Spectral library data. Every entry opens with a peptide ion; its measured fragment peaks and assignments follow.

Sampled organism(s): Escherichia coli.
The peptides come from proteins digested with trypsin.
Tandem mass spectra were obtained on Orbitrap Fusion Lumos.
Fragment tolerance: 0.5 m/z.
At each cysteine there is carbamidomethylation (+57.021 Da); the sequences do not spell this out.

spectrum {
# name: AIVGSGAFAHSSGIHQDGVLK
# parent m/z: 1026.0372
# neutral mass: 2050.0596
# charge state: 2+
m/z | norm. int. % | label
157.14 | 100 | a2
185.14 | 79 | b2
209.08 | 16 | 
211.12 | 14 | 
227.21 | 14 | 
242.16 | 13 | y2-18
244.13 | 13 | 
260.16 | 26 | y2
266.06 | 19 | 
270.21 | 14 | 
273.15 | 20 | 
296.23 | 14 | 
298.15 | 18 | 
301.12 | 28 | 
344.18 | 24 | 
355.16 | 13 | 
380.96 | 14 | 
400.25 | 17 | a5
416.27 | 37 | y4
428.17 | 19 | b5
436.21 | 16 | 
440.08 | 14 | 
482.22 | 27 | 
509.18 | 18 | 
531.35 | 20 | y5
537.10 | 20 | 
619.21 | 19 | 
642.35 | 15 | y6-17
650.24 | 16 | 
659.27 | 13 | y6
725.25 | 19 | 
764.36 | 13 | 
782.35 | 13 | 
796.34 | 33 | y7
862.28 | 13 | 
972.42 | 16 | 
1053.57 | 18 | y10
1054.47 | 16 | 
1140.55 | 14 | y11
1348.66 | 19 | y13
}
Chance of being right: 0.99

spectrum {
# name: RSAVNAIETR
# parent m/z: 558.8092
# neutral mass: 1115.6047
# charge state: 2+
m/z | norm. int. % | label
110.09 | 16 | 
112.10 | 15 | 
129.12 | 27 | a1
136.08 | 71 | 
147.11 | 12 | 
157.06 | 18 | y1-18
158.04 | 33 | y1-17
174.08 | 12 | 
175.11 | 100 | y1
185.15 | 25 | 
193.11 | 17 | 
195.09 | 13 | 
206.15 | 20 | 
213.05 | 17 | 
221.06 | 14 | 
234.16 | 18 | 
259.09 | 20 | y2-17
276.18 | 88 | y2
321.12 | 62 | 
322.11 | 15 | 
326.16 | 13 | 
338.22 | 17 | 
484.09 | 12 | 
523.20 | 20 | 
528.27 | 20 | b5
541.31 | 54 | 
542.27 | 12 | 
549.70 | 12 | precursor-18^2
550.21 | 29 | 
550.84 | 31 | 
582.29 | 12 | b6-17
599.32 | 27 | b6
684.37 | 12 | a7
712.32 | 13 | b7
813.33 | 18 | 
814.37 | 12 | 
841.46 | 35 | b8
842.45 | 16 | b8 13C
873.46 | 14 | y8
960.45 | 29 | y9
}
Chance of being right: 0.99

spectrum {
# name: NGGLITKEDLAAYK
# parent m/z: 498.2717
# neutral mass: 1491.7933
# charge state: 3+
m/z | norm. int. % | label
129.11 | 84 | y1-18
130.14 | 43 | 
136.11 | 100 | Imm-Y
147.13 | 42 | y1
155.09 | 24 | 
157.14 | 19 | 
158.10 | 33 | 
159.11 | 18 | 
172.08 | 22 | b2
175.05 | 69 | 
181.06 | 28 | 
185.13 | 24 | 
187.12 | 24 | 
195.07 | 19 | 
199.16 | 21 | 
214.08 | 27 | 
217.14 | 20 | 
229.11 | 19 | b3
235.11 | 34 | 
238.12 | 22 | 
252.14 | 37 | 
310.19 | 42 | y2
318.09 | 17 | 
343.24 | 20 | 
358.15 | 18 | 
370.15 | 19 | 
381.18 | 25 | y3
383.19 | 18 | 
407.23 | 17 | b8^2
429.24 | 19 | 
452.15 | 34 | y4
453.16 | 18 | 
470.18 | 25 | 
480.21 | 18 | 
481.20 | 24 | 
564.09 | 20 | 
565.41 | 19 | y5
695.28 | 19 | 
703.42 | 27 | 
809.31 | 28 | y7
}
Chance of being right: 0.99